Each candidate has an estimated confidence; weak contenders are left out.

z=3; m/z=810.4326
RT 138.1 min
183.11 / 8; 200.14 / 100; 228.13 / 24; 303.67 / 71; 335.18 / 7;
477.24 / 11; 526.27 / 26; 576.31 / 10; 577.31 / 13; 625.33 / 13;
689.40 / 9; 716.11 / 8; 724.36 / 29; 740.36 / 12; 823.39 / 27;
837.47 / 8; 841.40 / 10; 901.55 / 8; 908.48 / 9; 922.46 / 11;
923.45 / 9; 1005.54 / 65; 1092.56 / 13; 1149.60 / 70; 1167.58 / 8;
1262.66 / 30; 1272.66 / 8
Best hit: NIPSNNLVDTVIGSPALFLEGMK, firm, 99%
Formula: C108H177N27O34S; Theoretical neutral mass: 2428.2672 Da; Mass error: +3.6 ppm; Intensity explained: 67%; Protein: Triosephosphate isomerase (tpiA, P72484); Position in protein: 30-52; Measured neutral mass: 2428.276 Da; Cleavage: one end was not made by the enzyme
Marked peaks: 335.18 y3, 577.31 y5, 724.36 y6, 837.47 y7, 908.48 y8, 1005.54 y9, 1092.56 y10, 1149.60 y11, 1262.66 y12, 228.13 b2, 526.27 b5, 1167.58 b11, 200.14 a2, 625.33 internal-PSNNLV

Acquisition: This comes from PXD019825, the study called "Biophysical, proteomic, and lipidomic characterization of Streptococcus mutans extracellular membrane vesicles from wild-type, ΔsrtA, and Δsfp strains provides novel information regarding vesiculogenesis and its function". Species: Streptococcus mutans serotype C. The sample: material: cytoplasmic membrane; medium: Terleckyj defined medium; genotype: wild type. Proteolysis was carried out with trypsin. Source instrument: Q Exactive HF.